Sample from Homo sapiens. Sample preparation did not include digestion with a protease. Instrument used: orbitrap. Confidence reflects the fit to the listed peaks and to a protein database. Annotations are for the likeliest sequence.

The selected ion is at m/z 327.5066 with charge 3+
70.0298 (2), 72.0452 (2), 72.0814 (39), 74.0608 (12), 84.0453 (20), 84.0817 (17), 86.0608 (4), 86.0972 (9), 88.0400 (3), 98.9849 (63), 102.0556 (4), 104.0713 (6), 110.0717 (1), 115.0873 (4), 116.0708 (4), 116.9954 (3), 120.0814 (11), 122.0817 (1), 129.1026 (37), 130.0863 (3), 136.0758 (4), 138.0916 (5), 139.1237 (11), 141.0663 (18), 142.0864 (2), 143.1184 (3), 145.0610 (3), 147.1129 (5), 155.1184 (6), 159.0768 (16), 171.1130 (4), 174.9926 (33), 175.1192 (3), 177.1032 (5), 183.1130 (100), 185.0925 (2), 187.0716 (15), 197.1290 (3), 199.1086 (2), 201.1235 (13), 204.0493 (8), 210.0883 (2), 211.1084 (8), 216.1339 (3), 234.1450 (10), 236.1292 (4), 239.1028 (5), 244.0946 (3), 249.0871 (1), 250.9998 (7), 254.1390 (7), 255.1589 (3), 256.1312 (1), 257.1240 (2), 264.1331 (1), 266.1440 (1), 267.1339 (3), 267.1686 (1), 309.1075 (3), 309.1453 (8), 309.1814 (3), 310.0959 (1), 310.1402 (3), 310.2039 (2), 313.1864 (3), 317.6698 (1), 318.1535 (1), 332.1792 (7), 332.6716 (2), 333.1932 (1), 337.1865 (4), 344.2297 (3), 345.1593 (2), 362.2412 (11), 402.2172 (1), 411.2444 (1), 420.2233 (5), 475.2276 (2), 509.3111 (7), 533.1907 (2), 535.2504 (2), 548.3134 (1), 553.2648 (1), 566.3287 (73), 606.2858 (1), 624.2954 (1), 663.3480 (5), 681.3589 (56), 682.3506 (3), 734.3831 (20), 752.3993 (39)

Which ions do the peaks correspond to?
147.1129: y1 +K, 74.0608: y1^2+, 234.1450: y2 +S, 362.2412: y3 +K, 509.3111: y4 +F, 255.1589: y4^2+, 566.3287: y5 +G, 681.3589: y6 +D, 752.3993: y7 +A, 129.1026: y1-H2O, 130.0863: y1-NH3, 216.1339: y2-H2O, 344.2297: y3-H2O, 548.3134: y5-H2O, 663.3480: y6-H2O, 332.1792: y6-H2O^2+, 332.6716: y6-NH3^2+, 734.3831: y7-H2O, 211.1084: b2-H2O, 102.0556: a1, 201.1235: a2, 244.0946: int ADG, 333.1932: int GFK, 420.2233: int GFKS, 72.0814: imm V, 84.0453: imm E-H2O, 84.0817: imm K-NH3, 88.0400: imm D, 120.0814: imm F

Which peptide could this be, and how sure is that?
  EVADGFKSK (confidence 0.99)

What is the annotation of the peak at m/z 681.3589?
The ion at m/z 681.3589 is y6, corresponding to the last 6 residues (DGFKSK), charge 1+.

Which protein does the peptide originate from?
DNA mismatch repair protein Msh6 (MSH6, P52701), residues 877 to 885.